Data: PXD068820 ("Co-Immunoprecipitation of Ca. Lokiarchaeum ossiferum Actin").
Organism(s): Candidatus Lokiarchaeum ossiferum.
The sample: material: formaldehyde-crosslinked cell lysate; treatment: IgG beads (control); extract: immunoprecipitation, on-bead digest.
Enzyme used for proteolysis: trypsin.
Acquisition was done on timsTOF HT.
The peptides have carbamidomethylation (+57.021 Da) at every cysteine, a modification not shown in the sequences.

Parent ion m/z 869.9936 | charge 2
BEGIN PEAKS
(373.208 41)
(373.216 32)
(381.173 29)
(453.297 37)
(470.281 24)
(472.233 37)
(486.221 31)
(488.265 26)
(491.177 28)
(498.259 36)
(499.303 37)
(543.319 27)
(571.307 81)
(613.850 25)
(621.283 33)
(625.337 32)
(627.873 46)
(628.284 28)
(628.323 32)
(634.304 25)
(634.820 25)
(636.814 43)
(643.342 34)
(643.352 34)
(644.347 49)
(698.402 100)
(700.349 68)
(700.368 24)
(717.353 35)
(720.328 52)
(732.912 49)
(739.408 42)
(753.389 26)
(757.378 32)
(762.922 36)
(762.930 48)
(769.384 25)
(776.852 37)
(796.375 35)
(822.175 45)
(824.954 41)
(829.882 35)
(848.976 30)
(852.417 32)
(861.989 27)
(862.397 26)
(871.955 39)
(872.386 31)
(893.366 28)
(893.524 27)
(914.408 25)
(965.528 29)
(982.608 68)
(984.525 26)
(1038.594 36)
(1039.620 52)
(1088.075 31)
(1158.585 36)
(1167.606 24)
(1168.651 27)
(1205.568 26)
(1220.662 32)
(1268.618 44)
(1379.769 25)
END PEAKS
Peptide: TIEQVEGILIRNPEK
Conf.: 0.99
Intensity explained: 31%; Neutral mass: 1737.973 Da; Residues the ladder does not order: T1-I2, R11-N12, P13-K15
Assigned peaks:
  373.21 y3
  643.35 y5
  982.61 y8
  1039.62 y9
  1168.65 y10
  698.40 y12^2+
  762.92 y13^2+
  472.23 b4
  571.31 b5
  700.35 b6
  757.38 b7
  625.34 y5-H2O
  739.41 y6-NH3
  965.53 b9-H2O
  486.22 internal-EQVE